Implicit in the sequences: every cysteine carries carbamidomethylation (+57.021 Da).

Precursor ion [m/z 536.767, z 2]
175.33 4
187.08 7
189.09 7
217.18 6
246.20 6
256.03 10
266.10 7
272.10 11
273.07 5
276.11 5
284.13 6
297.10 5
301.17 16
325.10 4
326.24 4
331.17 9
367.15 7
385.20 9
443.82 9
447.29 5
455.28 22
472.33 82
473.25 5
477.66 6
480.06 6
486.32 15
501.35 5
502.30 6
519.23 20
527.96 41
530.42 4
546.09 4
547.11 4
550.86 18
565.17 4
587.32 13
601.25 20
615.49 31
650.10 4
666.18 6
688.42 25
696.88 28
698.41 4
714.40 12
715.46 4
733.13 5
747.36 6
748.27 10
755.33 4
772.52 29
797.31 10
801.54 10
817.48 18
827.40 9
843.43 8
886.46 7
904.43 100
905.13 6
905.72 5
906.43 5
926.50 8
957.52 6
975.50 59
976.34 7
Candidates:
1. PASETDPLSR	almost certain, 99%
Chemical formula: C44H73N13O18
Calculated monoisotopic mass: 1071.5197 Da
Matched intensity: 55%
Bond coverage: 7 of 9
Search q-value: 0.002
Protein's organism: Mus musculus
Stretches of unproven order: L8-R10
Peak assignments: 256.03 -> b3 | 367.15 -> b4-H2O | 385.20 -> b4 | 443.82 -> y8-H2O++ | 455.28 -> y4-NH3 | 472.33 -> y4 | 473.25 -> y4 M+1 | 486.32 -> b5 | 527.96 -> parent-H2O++ | 587.32 -> y5 | 601.25 -> b6 | 688.42 -> y6 | 698.41 -> b7 | 817.48 -> y7 | 886.46 -> y8-H2O | 904.43 -> y8 | 957.52 -> y9-H2O | 975.50 -> y9 | 976.34 -> y9 M+1

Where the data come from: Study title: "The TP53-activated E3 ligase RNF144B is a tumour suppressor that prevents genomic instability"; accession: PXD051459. The sample originates from Mus musculus. Conditions of this sample: material: oncogene-expressing (E1A, HRas G12V) mouse embryonic fibroblasts; genotype: control shRNA (Renilla); medium: DMEM with 10% FBS. Proteolysis was carried out with trypsin. Fragmentation: HCD; instrument: Orbitrap Eclipse. Fragment masses are of low resolution, good to about 0.5 m/z.